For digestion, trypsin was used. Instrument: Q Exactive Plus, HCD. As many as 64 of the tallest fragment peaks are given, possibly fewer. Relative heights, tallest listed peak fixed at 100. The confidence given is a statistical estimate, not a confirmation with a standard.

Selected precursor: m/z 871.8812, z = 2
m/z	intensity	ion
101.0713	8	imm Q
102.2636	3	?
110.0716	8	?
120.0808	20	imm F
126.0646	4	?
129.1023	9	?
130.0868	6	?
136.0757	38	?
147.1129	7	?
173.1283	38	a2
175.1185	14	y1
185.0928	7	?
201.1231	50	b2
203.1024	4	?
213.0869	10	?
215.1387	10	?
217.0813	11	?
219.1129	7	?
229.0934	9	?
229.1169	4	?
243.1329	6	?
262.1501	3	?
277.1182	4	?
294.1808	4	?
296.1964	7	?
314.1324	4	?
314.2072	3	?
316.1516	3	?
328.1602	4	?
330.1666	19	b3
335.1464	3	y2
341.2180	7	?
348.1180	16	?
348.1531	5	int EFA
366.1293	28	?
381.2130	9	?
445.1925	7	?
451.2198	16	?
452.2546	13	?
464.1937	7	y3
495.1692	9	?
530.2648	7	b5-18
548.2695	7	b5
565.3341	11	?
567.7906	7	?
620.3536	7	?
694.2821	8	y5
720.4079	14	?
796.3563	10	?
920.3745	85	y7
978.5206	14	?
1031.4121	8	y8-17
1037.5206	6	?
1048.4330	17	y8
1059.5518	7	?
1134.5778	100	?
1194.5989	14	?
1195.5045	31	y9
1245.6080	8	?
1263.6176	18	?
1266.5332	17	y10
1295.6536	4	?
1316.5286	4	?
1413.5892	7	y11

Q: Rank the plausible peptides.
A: SLEFAFQPETEEC(cam)R - good, 90%

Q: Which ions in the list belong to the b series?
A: b2, b3 and b5.